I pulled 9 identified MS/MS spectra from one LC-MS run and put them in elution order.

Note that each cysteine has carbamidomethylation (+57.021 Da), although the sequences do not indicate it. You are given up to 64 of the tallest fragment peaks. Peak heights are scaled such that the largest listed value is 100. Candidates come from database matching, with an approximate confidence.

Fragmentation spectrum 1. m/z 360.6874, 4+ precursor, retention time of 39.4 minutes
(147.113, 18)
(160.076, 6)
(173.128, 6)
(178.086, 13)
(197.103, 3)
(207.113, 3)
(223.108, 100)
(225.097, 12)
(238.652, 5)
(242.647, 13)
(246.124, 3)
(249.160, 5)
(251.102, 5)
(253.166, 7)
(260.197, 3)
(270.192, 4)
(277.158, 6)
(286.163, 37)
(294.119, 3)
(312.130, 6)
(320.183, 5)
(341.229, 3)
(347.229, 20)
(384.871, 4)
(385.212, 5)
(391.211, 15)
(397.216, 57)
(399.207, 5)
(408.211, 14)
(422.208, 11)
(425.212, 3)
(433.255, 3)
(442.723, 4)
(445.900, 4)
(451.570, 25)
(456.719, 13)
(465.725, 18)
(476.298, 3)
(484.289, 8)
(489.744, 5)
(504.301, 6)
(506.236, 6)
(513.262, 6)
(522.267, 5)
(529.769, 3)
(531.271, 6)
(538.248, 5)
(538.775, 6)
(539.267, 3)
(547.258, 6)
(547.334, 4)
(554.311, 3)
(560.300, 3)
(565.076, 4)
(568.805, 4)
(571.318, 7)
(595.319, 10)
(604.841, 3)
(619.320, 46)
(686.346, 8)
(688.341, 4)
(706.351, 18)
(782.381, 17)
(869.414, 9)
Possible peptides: {"SYIRAYDSHSLK": "99%"}
Mods: none | Error: +0.0 ppm | Species: Homo sapiens
Peak labels:
(147.113, 18) [y1]
(160.076, 6) [n/a]
(173.128, 6) [n/a]
(178.086, 13) [n/a]
(197.103, 3) [int SH-28]
(207.113, 3) [n/a]
(223.108, 100) [a2]
(225.097, 12) [int SH]
(238.652, 5) [n/a]
(242.647, 13) [y4(2+)]
(246.124, 3) [n/a]
(249.160, 5) [n/a]
(251.102, 5) [b2]
(253.166, 7) [n/a]
(260.197, 3) [y2]
(270.192, 4) [int IR]
(277.158, 6) [y5-18(2+)]
(286.163, 37) [y5(2+)]
(294.119, 3) [int SHS-18]
(312.130, 6) [int SHS]
(320.183, 5) [n/a]
(341.229, 3) [int IRA]
(347.229, 20) [y3]
(384.871, 4) [n/a]
(385.212, 5) [n/a]
(391.211, 15) [int RAY]
(397.216, 57) [y10(3+)]
(399.207, 5) [n/a]
(408.211, 14) [n/a]
(422.208, 11) [n/a]
(425.212, 3) [y7(2+)]
(433.255, 3) [int YIR]
(442.723, 4) [n/a]
(445.900, 4) [n/a]
(451.570, 25) [y11(3+)]
(456.719, 13) [n/a]
(465.725, 18) [n/a]
(476.298, 3) [n/a]
(484.289, 8) [y4]
(489.744, 5) [n/a]
(504.301, 6) [n/a]
(506.236, 6) [int RAYD]
(513.262, 6) [n/a]
(522.267, 5) [n/a]
(529.769, 3) [y9-18(2+)]
(531.271, 6) [n/a]
(538.248, 5) [b9-18(2+)]
(538.775, 6) [y9(2+)]
(539.267, 3) [n/a]
(547.258, 6) [b9(2+)]
(547.334, 4) [n/a]
(554.311, 3) [n/a]
(560.300, 3) [n/a]
(565.076, 4) [n/a]
(568.805, 4) [n/a]
(571.318, 7) [y5]
(595.319, 10) [y10(2+)]
(604.841, 3) [n/a]
(619.320, 46) [n/a]
(686.346, 8) [y6]
(688.341, 4) [n/a]
(706.351, 18) [n/a]
(782.381, 17) [n/a]
(869.414, 9) [b7]

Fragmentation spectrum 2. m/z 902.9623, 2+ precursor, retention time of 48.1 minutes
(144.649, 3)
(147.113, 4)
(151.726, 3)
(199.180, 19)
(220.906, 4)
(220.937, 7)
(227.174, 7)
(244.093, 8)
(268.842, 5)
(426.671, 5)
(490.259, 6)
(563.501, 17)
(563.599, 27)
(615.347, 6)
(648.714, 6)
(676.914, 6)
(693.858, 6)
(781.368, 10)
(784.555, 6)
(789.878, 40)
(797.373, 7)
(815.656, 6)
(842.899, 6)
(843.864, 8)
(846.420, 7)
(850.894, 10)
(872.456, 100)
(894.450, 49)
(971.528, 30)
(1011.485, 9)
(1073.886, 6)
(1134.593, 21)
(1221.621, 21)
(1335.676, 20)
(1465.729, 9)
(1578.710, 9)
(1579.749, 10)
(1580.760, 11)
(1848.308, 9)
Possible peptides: {"LLNENSYVPREAGSQK": "99%"}
Mods: none | Error: -0.8 ppm | Species: Homo sapiens
Peak labels:
(144.649, 3) [n/a]
(147.113, 4) [y1]
(151.726, 3) [n/a]
(199.180, 19) [a2]
(220.906, 4) [n/a]
(220.937, 7) [n/a]
(227.174, 7) [b2]
(244.093, 8) [int NE]
(268.842, 5) [n/a]
(426.671, 5) [n/a]
(490.259, 6) [y5]
(563.501, 17) [n/a]
(563.599, 27) [n/a]
(615.347, 6) [n/a]
(648.714, 6) [n/a]
(676.914, 6) [n/a]
(693.858, 6) [b12(2+)]
(781.368, 10) [y14-17(2+)]
(784.555, 6) [n/a]
(789.878, 40) [y14(2+)]
(797.373, 7) [n/a]
(815.656, 6) [n/a]
(842.899, 6) [n/a]
(843.864, 8) [n/a]
(846.420, 7) [y15(2+)]
(850.894, 10) [n/a]
(872.456, 100) [y8]
(894.450, 49) [precursor-17(2+)]
(971.528, 30) [y9]
(1011.485, 9) [n/a]
(1073.886, 6) [n/a]
(1134.593, 21) [y10]
(1221.621, 21) [y11]
(1335.676, 20) [y12]
(1465.729, 9) [n/a]
(1578.710, 9) [n/a]
(1579.749, 10) [n/a]
(1580.760, 11) [n/a]
(1848.308, 9) [n/a]

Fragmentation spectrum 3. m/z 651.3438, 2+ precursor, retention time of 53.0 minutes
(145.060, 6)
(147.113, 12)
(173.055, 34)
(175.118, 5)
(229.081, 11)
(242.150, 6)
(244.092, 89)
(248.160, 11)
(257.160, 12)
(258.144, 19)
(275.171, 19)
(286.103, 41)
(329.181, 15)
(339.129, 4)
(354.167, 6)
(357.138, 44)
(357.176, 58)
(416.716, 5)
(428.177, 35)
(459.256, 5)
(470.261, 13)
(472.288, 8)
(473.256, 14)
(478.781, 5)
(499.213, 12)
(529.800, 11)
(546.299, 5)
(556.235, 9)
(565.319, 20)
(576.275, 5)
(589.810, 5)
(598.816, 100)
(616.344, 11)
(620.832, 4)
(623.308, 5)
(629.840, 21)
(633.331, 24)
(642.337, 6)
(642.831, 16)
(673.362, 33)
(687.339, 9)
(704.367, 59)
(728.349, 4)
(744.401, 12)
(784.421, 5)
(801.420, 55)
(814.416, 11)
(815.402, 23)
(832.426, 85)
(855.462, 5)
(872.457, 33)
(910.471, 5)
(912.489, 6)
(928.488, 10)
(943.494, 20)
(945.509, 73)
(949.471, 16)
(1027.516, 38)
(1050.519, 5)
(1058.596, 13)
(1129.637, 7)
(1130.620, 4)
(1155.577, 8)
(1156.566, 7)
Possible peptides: {"(carb)-EALLQASRDQK": "99%"}
Mods: carbamylation on the N-terminus | Error: -0.4 ppm | Species: Homo sapiens
Peak labels:
(145.060, 6) [a1]
(147.113, 12) [y1]
(173.055, 34) [b1]
(175.118, 5) [n/a]
(229.081, 11) [n/a]
(242.150, 6) [int LQ]
(244.092, 89) [b2]
(248.160, 11) [n/a]
(257.160, 12) [y2-18]
(258.144, 19) [y2-17]
(275.171, 19) [y2]
(286.103, 41) [n/a]
(329.181, 15) [a3]
(339.129, 4) [n/a]
(354.167, 6) [n/a]
(357.138, 44) [n/a]
(357.176, 58) [b3]
(416.716, 5) [y7(2+)]
(428.177, 35) [n/a]
(459.256, 5) [n/a]
(470.261, 13) [b4]
(472.288, 8) [n/a]
(473.256, 14) [y8(2+)]
(478.781, 5) [n/a]
(499.213, 12) [n/a]
(529.800, 11) [y9(2+)]
(546.299, 5) [y4]
(556.235, 9) [n/a]
(565.319, 20) [y10(2+)]
(576.275, 5) [n/a]
(589.810, 5) [n/a]
(598.816, 100) [n/a]
(616.344, 11) [n/a]
(620.832, 4) [n/a]
(623.308, 5) [n/a]
(629.840, 21) [n/a]
(633.331, 24) [y5]
(642.337, 6) [precursor-18(2+)]
(642.831, 16) [precursor-17(2+)]
(673.362, 33) [n/a]
(687.339, 9) [y6-17]
(704.367, 59) [y6]
(728.349, 4) [n/a]
(744.401, 12) [n/a]
(784.421, 5) [n/a]
(801.420, 55) [n/a]
(814.416, 11) [y7-18]
(815.402, 23) [y7-17]
(832.426, 85) [y7]
(855.462, 5) [n/a]
(872.457, 33) [n/a]
(910.471, 5) [n/a]
(912.489, 6) [b8]
(928.488, 10) [y8-17]
(943.494, 20) [n/a]
(945.509, 73) [y8]
(949.471, 16) [n/a]
(1027.516, 38) [b9]
(1050.519, 5) [n/a]
(1058.596, 13) [y9]
(1129.637, 7) [y10]
(1130.620, 4) [n/a]
(1155.577, 8) [b10]
(1156.566, 7) [n/a]

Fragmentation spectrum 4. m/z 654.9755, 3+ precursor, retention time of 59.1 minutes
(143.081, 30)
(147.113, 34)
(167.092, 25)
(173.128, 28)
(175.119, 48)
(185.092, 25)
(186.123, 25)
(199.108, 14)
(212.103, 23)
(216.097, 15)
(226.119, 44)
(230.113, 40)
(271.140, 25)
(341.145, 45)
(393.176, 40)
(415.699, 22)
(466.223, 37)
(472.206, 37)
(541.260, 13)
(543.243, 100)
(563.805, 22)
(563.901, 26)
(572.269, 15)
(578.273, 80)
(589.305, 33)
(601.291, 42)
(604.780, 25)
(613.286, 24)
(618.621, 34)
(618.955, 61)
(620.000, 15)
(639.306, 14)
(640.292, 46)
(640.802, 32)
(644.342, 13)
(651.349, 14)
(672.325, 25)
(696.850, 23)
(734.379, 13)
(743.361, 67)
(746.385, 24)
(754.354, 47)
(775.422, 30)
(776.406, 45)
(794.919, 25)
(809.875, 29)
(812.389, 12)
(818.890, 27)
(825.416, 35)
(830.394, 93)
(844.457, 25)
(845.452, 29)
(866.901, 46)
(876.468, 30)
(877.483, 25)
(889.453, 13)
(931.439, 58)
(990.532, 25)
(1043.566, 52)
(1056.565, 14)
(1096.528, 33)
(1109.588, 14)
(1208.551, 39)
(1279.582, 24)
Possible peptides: {"AASPQDLAGGYTSSLACHR via the M+1 peak": "90%"}
Mods: only the fixed ones | Species: Homo sapiens
Peak labels:
(143.081, 30) [b2]
(147.113, 34) [n/a]
(167.092, 25) [n/a]
(173.128, 28) [n/a]
(175.119, 48) [y1]
(185.092, 25) [int SP]
(186.123, 25) [n/a]
(199.108, 14) [n/a]
(212.103, 23) [b3-18]
(216.097, 15) [n/a]
(226.119, 44) [int PQ]
(230.113, 40) [b3]
(271.140, 25) [n/a]
(341.145, 45) [int PQD]
(393.176, 40) [n/a]
(415.699, 22) [y7(2+)]
(466.223, 37) [y8(2+)]
(472.206, 37) [y3]
(541.260, 13) [n/a]
(543.243, 100) [y4]
(563.805, 22) [n/a]
(563.901, 26) [n/a]
(572.269, 15) [n/a]
(578.273, 80) [y16(3+)]
(589.305, 33) [n/a]
(601.291, 42) [n/a]
(604.780, 25) [y11(2+)]
(613.286, 24) [n/a]
(618.621, 34) [n/a]
(618.955, 61) [n/a]
(620.000, 15) [n/a]
(639.306, 14) [y5-17]
(640.292, 46) [y12(2+)]
(640.802, 32) [n/a]
(644.342, 13) [n/a]
(651.349, 14) [n/a]
(672.325, 25) [n/a]
(696.850, 23) [n/a]
(734.379, 13) [n/a]
(743.361, 67) [y6]
(746.385, 24) [n/a]
(754.354, 47) [y14(2+)]
(775.422, 30) [n/a]
(776.406, 45) [n/a]
(794.919, 25) [n/a]
(809.875, 29) [y15-17(2+)]
(812.389, 12) [y7-18]
(818.890, 27) [n/a]
(825.416, 35) [n/a]
(830.394, 93) [y7]
(844.457, 25) [n/a]
(845.452, 29) [n/a]
(866.901, 46) [y16(2+)]
(876.468, 30) [n/a]
(877.483, 25) [n/a]
(889.453, 13) [n/a]
(931.439, 58) [y8]
(990.532, 25) [n/a]
(1043.566, 52) [n/a]
(1056.565, 14) [n/a]
(1096.528, 33) [n/a]
(1109.588, 14) [n/a]
(1208.551, 39) [y11]
(1279.582, 24) [y12]

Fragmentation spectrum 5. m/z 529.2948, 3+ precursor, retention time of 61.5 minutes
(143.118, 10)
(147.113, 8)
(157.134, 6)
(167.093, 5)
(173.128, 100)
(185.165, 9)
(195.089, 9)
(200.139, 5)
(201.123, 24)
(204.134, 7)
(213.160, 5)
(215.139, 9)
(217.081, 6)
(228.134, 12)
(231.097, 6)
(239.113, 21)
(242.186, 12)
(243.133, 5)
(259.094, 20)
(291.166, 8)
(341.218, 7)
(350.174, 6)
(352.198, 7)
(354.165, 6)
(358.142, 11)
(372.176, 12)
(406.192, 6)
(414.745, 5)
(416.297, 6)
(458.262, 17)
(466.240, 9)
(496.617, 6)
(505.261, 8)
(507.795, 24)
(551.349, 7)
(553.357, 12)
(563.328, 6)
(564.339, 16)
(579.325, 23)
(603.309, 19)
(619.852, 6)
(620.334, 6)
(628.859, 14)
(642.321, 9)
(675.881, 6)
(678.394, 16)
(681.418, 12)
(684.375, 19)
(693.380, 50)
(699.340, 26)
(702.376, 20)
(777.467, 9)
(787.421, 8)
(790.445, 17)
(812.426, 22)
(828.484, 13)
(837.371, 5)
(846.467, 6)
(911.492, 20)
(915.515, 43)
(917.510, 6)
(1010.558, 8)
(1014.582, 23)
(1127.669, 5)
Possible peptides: {"SIEEIVSFQHLRK": "99%"}
Mods: none | Error: +0.1 ppm | Species: Homo sapiens
Peak labels:
(143.118, 10) [n/a]
(147.113, 8) [y1]
(157.134, 6) [n/a]
(167.093, 5) [n/a]
(173.128, 100) [a2]
(185.165, 9) [int IV-28]
(195.089, 9) [n/a]
(200.139, 5) [y3-17(2+)]
(201.123, 24) [b2]
(204.134, 7) [n/a]
(213.160, 5) [int IV]
(215.139, 9) [int IE-28]
(217.081, 6) [n/a]
(228.134, 12) [n/a]
(231.097, 6) [int EE-28]
(239.113, 21) [n/a]
(242.186, 12) [n/a]
(243.133, 5) [int IE]
(259.094, 20) [int EE]
(291.166, 8) [n/a]
(341.218, 7) [n/a]
(350.174, 6) [n/a]
(352.198, 7) [n/a]
(354.165, 6) [int IEE-18]
(358.142, 11) [n/a]
(372.176, 12) [int IEE]
(406.192, 6) [n/a]
(414.745, 5) [y6(2+)]
(416.297, 6) [y3]
(458.262, 17) [y7(2+)]
(466.240, 9) [n/a]
(496.617, 6) [n/a]
(505.261, 8) [n/a]
(507.795, 24) [y8(2+)]
(551.349, 7) [n/a]
(553.357, 12) [y4]
(563.328, 6) [n/a]
(564.339, 16) [y9(2+)]
(579.325, 23) [n/a]
(603.309, 19) [n/a]
(619.852, 6) [y10-18(2+)]
(620.334, 6) [n/a]
(628.859, 14) [y10(2+)]
(642.321, 9) [n/a]
(675.881, 6) [n/a]
(678.394, 16) [n/a]
(681.418, 12) [y5]
(684.375, 19) [y11-18(2+)]
(693.380, 50) [y11(2+)]
(699.340, 26) [n/a]
(702.376, 20) [n/a]
(777.467, 9) [n/a]
(787.421, 8) [n/a]
(790.445, 17) [n/a]
(812.426, 22) [n/a]
(828.484, 13) [y6]
(837.371, 5) [n/a]
(846.467, 6) [n/a]
(911.492, 20) [n/a]
(915.515, 43) [y7]
(917.510, 6) [n/a]
(1010.558, 8) [n/a]
(1014.582, 23) [y8]
(1127.669, 5) [y9]

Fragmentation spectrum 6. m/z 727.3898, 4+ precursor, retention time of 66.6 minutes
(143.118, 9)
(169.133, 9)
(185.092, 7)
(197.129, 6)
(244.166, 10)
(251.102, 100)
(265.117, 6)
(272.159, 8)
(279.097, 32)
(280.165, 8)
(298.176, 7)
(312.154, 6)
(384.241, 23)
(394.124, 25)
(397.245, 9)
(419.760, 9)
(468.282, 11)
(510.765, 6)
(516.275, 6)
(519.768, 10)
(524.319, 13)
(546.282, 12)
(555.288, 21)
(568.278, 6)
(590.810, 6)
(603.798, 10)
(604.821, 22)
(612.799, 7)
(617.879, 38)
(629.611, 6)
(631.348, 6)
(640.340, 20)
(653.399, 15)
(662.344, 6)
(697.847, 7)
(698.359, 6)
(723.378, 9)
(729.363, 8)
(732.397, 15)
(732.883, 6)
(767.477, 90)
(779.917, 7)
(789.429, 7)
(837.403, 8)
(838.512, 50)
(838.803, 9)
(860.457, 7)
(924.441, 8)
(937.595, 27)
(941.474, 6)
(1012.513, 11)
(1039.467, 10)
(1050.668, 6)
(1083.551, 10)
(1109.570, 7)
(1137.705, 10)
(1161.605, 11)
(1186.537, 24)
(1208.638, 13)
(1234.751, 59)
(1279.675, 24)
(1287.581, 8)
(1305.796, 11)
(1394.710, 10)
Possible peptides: {"DYDPVAARQGQETAVAPSLVAPALNKPK": "90%"}
Mods: none | Error: +0.1 ppm | Species: Homo sapiens
Peak labels:
(143.118, 9) [n/a]
(169.133, 9) [int PV-28]
(185.092, 7) [int PS]
(197.129, 6) [int PV]
(244.166, 10) [y2]
(251.102, 100) [a2]
(265.117, 6) [n/a]
(272.159, 8) [int TAV]
(279.097, 32) [b2]
(280.165, 8) [int PSL-18]
(298.176, 7) [int PSL]
(312.154, 6) [int DPV]
(384.241, 23) [y7(2+)]
(394.124, 25) [b3]
(397.245, 9) [int PSLV]
(419.760, 9) [y8(2+)]
(468.282, 11) [int PSLVA]
(510.765, 6) [n/a]
(516.275, 6) [n/a]
(519.768, 10) [n/a]
(524.319, 13) [int PALNK]
(546.282, 12) [n/a]
(555.288, 21) [n/a]
(568.278, 6) [n/a]
(590.810, 6) [n/a]
(603.798, 10) [n/a]
(604.821, 22) [n/a]
(612.799, 7) [n/a]
(617.879, 38) [y12(2+)]
(629.611, 6) [n/a]
(631.348, 6) [n/a]
(640.340, 20) [n/a]
(653.399, 15) [y13(2+)]
(662.344, 6) [n/a]
(697.847, 7) [n/a]
(698.359, 6) [n/a]
(723.378, 9) [n/a]
(729.363, 8) [n/a]
(732.397, 15) [n/a]
(732.883, 6) [n/a]
(767.477, 90) [y7]
(779.917, 7) [n/a]
(789.429, 7) [n/a]
(837.403, 8) [n/a]
(838.512, 50) [y8]
(838.803, 9) [n/a]
(860.457, 7) [n/a]
(924.441, 8) [n/a]
(937.595, 27) [n/a]
(941.474, 6) [n/a]
(1012.513, 11) [n/a]
(1039.467, 10) [n/a]
(1050.668, 6) [y10]
(1083.551, 10) [n/a]
(1109.570, 7) [n/a]
(1137.705, 10) [y11]
(1161.605, 11) [n/a]
(1186.537, 24) [n/a]
(1208.638, 13) [n/a]
(1234.751, 59) [y12]
(1279.675, 24) [n/a]
(1287.581, 8) [n/a]
(1305.796, 11) [y13]
(1394.710, 10) [n/a]

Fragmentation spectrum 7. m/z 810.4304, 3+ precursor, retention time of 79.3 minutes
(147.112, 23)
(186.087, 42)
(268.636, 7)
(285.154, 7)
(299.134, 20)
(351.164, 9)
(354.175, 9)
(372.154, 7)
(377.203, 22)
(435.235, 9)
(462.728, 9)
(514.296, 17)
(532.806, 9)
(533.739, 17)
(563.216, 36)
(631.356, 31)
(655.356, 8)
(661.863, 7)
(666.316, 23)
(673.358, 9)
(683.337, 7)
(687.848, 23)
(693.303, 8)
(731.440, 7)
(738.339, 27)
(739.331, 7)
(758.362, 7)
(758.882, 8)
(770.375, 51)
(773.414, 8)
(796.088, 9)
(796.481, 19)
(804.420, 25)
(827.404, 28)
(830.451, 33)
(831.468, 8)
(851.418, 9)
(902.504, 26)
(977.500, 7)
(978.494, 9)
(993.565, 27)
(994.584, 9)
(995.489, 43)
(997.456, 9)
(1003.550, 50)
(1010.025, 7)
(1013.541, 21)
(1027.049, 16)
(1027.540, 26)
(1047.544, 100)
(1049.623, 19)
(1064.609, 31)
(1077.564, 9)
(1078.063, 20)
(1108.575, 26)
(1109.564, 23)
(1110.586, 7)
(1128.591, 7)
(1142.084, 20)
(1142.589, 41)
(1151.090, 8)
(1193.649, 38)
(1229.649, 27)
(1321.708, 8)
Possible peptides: {"(carb)-AANLSRNGPALQEAYVRVVTEK": "90%"}
Mods: carbamylation on the N-terminus | Error: -5.3 ppm | Species: Homo sapiens
Peak labels:
(147.112, 23) [y1]
(186.087, 42) [b2]
(268.636, 7) [n/a]
(285.154, 7) [n/a]
(299.134, 20) [n/a]
(351.164, 9) [n/a]
(354.175, 9) [n/a]
(372.154, 7) [n/a]
(377.203, 22) [y3]
(435.235, 9) [n/a]
(462.728, 9) [b9(2+)]
(514.296, 17) [n/a]
(532.806, 9) [y9(2+)]
(533.739, 17) [n/a]
(563.216, 36) [n/a]
(631.356, 31) [n/a]
(655.356, 8) [n/a]
(661.863, 7) [n/a]
(666.316, 23) [n/a]
(673.358, 9) [n/a]
(683.337, 7) [b13(2+)]
(687.848, 23) [n/a]
(693.303, 8) [n/a]
(731.440, 7) [y6]
(738.339, 27) [n/a]
(739.331, 7) [n/a]
(758.362, 7) [n/a]
(758.882, 8) [n/a]
(770.375, 51) [b7]
(773.414, 8) [n/a]
(796.088, 9) [n/a]
(796.481, 19) [n/a]
(804.420, 25) [precursor-18(3+)]
(827.404, 28) [b8]
(830.451, 33) [y15(2+)]
(831.468, 8) [n/a]
(851.418, 9) [n/a]
(902.504, 26) [n/a]
(977.500, 7) [b18(2+)]
(978.494, 9) [b10-17]
(993.565, 27) [y8]
(994.584, 9) [n/a]
(995.489, 43) [b10]
(997.456, 9) [n/a]
(1003.550, 50) [n/a]
(1010.025, 7) [n/a]
(1013.541, 21) [n/a]
(1027.049, 16) [b19(2+)]
(1027.540, 26) [n/a]
(1047.544, 100) [n/a]
(1049.623, 19) [n/a]
(1064.609, 31) [y9]
(1077.564, 9) [b20(2+)]
(1078.063, 20) [b20(2+) 13C]
(1108.575, 26) [b11]
(1109.564, 23) [n/a]
(1110.586, 7) [n/a]
(1128.591, 7) [n/a]
(1142.084, 20) [b21(2+)]
(1142.589, 41) [b21(2+) 13C]
(1151.090, 8) [n/a]
(1193.649, 38) [y10]
(1229.649, 27) [n/a]
(1321.708, 8) [y11]

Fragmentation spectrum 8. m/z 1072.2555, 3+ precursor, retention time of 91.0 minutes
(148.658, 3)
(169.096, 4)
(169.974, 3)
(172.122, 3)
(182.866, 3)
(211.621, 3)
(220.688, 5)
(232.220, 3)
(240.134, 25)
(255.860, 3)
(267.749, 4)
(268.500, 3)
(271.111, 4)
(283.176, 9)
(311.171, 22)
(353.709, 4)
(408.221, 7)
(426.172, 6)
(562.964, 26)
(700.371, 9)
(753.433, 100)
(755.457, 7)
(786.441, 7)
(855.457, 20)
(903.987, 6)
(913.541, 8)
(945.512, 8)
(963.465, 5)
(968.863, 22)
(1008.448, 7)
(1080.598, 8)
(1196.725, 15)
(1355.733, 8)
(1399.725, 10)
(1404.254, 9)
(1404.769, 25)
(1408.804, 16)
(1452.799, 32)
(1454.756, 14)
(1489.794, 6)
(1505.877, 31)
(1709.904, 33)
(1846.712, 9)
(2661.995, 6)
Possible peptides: {"PAAAPPPTPLRADGAPSAAPPDGLLASPDLGLLK": "90%"}
Mods: none | Error: +1.5 ppm | Species: Homo sapiens
Peak labels:
(148.658, 3) [n/a]
(169.096, 4) [b2]
(169.974, 3) [n/a]
(172.122, 3) [n/a]
(182.866, 3) [n/a]
(211.621, 3) [n/a]
(220.688, 5) [n/a]
(232.220, 3) [n/a]
(240.134, 25) [b3]
(255.860, 3) [n/a]
(267.749, 4) [n/a]
(268.500, 3) [n/a]
(271.111, 4) [n/a]
(283.176, 9) [a4]
(311.171, 22) [b4]
(353.709, 4) [n/a]
(408.221, 7) [b5]
(426.172, 6) [n/a]
(562.964, 26) [n/a]
(700.371, 9) [n/a]
(753.433, 100) [y15(2+)]
(755.457, 7) [y7]
(786.441, 7) [n/a]
(855.457, 20) [b19(2+)]
(903.987, 6) [b20(2+)]
(913.541, 8) [y9]
(945.512, 8) [n/a]
(963.465, 5) [n/a]
(968.863, 22) [n/a]
(1008.448, 7) [n/a]
(1080.598, 8) [n/a]
(1196.725, 15) [y12]
(1355.733, 8) [y28(2+)]
(1399.725, 10) [n/a]
(1404.254, 9) [y29(2+)]
(1404.769, 25) [n/a]
(1408.804, 16) [y14]
(1452.799, 32) [y30(2+)]
(1454.756, 14) [n/a]
(1489.794, 6) [n/a]
(1505.877, 31) [y15]
(1709.904, 33) [b19]
(1846.712, 9) [n/a]
(2661.995, 6) [n/a]

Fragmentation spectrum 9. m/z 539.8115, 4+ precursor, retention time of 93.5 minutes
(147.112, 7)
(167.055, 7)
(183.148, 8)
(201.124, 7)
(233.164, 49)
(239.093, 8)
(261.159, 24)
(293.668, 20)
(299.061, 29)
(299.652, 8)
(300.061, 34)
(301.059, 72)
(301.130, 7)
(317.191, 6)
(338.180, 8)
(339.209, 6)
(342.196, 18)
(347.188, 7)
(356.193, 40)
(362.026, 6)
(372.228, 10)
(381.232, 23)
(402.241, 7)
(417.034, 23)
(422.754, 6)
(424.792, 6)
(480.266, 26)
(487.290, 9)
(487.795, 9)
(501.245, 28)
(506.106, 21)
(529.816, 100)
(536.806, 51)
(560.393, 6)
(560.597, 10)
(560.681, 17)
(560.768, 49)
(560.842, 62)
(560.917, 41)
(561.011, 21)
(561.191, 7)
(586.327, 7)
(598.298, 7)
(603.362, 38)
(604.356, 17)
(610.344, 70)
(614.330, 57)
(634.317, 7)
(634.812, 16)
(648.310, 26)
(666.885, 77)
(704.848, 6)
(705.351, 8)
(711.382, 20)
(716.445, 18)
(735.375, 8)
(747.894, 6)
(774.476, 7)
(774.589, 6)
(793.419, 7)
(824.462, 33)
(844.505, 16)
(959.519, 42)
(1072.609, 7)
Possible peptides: {"TVHYLPILFIDQLSNRVK": "99%"}
Mods: none | Error: +0.7 ppm | Species: Homo sapiens
Peak labels:
(147.112, 7) [y1]
(167.055, 7) [n/a]
(183.148, 8) [n/a]
(201.124, 7) [b2]
(233.164, 49) [int LF-28]
(239.093, 8) [n/a]
(261.159, 24) [int LF]
(293.668, 20) [y5-17(2+)]
(299.061, 29) [n/a]
(299.652, 8) [n/a]
(300.061, 34) [n/a]
(301.059, 72) [n/a]
(301.130, 7) [int HY]
(317.191, 6) [n/a]
(338.180, 8) [b3]
(339.209, 6) [n/a]
(342.196, 18) [n/a]
(347.188, 7) [b6-18(2+)]
(356.193, 40) [b6(2+)]
(362.026, 6) [n/a]
(372.228, 10) [n/a]
(381.232, 23) [n/a]
(402.241, 7) [n/a]
(417.034, 23) [n/a]
(422.754, 6) [y7(2+)]
(424.792, 6) [n/a]
(480.266, 26) [y8(2+)]
(487.290, 9) [int YLPI]
(487.795, 9) [n/a]
(501.245, 28) [b4]
(506.106, 21) [n/a]
(529.816, 100) [n/a]
(536.806, 51) [y9(2+)]
(560.393, 6) [n/a]
(560.597, 10) [n/a]
(560.681, 17) [n/a]
(560.768, 49) [n/a]
(560.842, 62) [n/a]
(560.917, 41) [n/a]
(561.011, 21) [n/a]
(561.191, 7) [n/a]
(586.327, 7) [y5-17]
(598.298, 7) [n/a]
(603.362, 38) [y5]
(604.356, 17) [n/a]
(610.344, 70) [y10(2+)]
(614.330, 57) [b5]
(634.317, 7) [n/a]
(634.812, 16) [n/a]
(648.310, 26) [n/a]
(666.885, 77) [y11(2+)]
(704.848, 6) [n/a]
(705.351, 8) [n/a]
(711.382, 20) [b6]
(716.445, 18) [y6]
(735.375, 8) [n/a]
(747.894, 6) [n/a]
(774.476, 7) [n/a]
(774.589, 6) [n/a]
(793.419, 7) [n/a]
(824.462, 33) [b7]
(844.505, 16) [y7]
(959.519, 42) [y8]
(1072.609, 7) [y9]

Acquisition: Derived from Homo sapiens. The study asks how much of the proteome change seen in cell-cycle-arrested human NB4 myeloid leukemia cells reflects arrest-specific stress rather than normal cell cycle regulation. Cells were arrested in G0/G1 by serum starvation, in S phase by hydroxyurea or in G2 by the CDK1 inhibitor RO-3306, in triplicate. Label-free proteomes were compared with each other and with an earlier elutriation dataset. The sample: strain: NB4; material: cells; medium: RPMI-1640; method: label-free nanoLC-MS/MS, Q Exactive, Top10 HCD. Digestion of the proteins employed trypsin. Fragmented by HCD.